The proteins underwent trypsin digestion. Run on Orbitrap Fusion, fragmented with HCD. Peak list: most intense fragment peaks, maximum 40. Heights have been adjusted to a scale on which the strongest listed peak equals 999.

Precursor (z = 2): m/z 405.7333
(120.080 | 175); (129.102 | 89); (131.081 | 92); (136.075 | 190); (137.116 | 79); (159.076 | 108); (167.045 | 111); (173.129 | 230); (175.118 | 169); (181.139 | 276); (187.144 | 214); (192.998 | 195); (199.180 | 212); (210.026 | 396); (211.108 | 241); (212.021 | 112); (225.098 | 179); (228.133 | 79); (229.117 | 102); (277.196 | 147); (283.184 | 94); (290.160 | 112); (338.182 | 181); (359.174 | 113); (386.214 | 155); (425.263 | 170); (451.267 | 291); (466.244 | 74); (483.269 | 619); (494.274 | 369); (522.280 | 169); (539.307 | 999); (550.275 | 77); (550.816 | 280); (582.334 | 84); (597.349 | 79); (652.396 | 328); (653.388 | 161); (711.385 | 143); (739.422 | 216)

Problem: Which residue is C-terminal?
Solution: Arginine [R].

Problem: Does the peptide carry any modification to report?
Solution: Yes, a heavy SILAC label on R7.

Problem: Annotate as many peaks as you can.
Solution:
m/z 181.139: y1+
m/z 425.263: y3+
m/z 539.307: y4+
m/z 652.396: y5+
m/z 739.422: y6+
m/z 159.076: b2+
m/z 277.196: y2-NH3+
m/z 522.280: y4-NH3+
m/z 131.081: a2+
m/z 359.174: int(INM)

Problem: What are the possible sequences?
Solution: ASINMLR(+6) (very high)

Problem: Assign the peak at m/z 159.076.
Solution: Assignment for m/z 159.076: b2+, i.e. the first 2 residues (AS), charge 1+.

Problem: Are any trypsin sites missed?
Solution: There are none.

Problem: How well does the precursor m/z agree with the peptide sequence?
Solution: Error in ppm: -0.5 (calculated m/z 405.7335).